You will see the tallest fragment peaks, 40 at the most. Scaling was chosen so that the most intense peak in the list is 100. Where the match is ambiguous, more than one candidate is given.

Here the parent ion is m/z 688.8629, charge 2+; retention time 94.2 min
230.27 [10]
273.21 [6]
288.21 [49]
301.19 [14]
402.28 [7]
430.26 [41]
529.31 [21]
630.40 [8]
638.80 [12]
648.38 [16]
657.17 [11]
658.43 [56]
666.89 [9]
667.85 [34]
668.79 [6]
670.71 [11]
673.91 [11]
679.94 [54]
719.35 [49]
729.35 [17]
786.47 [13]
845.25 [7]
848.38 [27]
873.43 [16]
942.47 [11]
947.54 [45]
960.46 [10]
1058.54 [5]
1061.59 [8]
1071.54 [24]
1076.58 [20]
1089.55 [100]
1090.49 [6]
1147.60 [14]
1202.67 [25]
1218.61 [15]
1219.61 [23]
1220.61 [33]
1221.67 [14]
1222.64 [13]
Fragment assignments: 288.21 y2 +LR, 648.38 y6, 719.35 y7 +A, 848.38 y8 +E, 947.54 y9 +V, 1076.58 y10 +E, 301.19 b1 +[TMT6plex]-A, 430.26 b2 +E, 529.31 b3 +V, 658.43 b4 +E, 729.35 b5 +A, 786.47 b6 +G, 873.43 b7 +S, 960.46 b8 +S, 1089.55 b9 +E, 1202.67 b10 +L, 1058.54 y10-H2O, 942.47 b8-H2O, 1071.54 b9-H2O, 273.21 a1, 402.28 a2, 630.40 a4, 1061.59 a9, 679.94 precursor-H2O^2, 1090.49 b9 13C
Putative peptide: [TMT6plex]-AEVEAGSSELR, secure
Calculated mass: 1375.7146 Da | Mass error: -2.4 ppm | Matched intensity: 74% | Bonds covered: 10 of 10 | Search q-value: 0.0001 | Precursor neutral mass: 1375.711 Da

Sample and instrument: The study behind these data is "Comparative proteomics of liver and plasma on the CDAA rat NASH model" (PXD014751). The sample material stems from Rattus norvegicus. Rats were fed a choline-deficient L-amino acid-defined (CDAA) diet with cholesterol to induce NASH or a choline-supplemented (CSAA) control diet, and liver and plasma were profiled by TMT proteomics at 12 weeks to find fibrosis-predictive plasma biomarkers. Healthy and diseased animals were distributed equally across TMT plexes, and the results were integrated with liver RNA-Seq and histology. Conditions of this sample: strain: Han Wistar (RjHan:WI); time: 12 weeks on diet; diet: CDAA and CSAA animals mixed in one TMT plex. Protein cleavage by trypsin. Run on Orbitrap Fusion Lumos, fragmented with CID. Expect fragment mass errors of up to 0.5 m/z.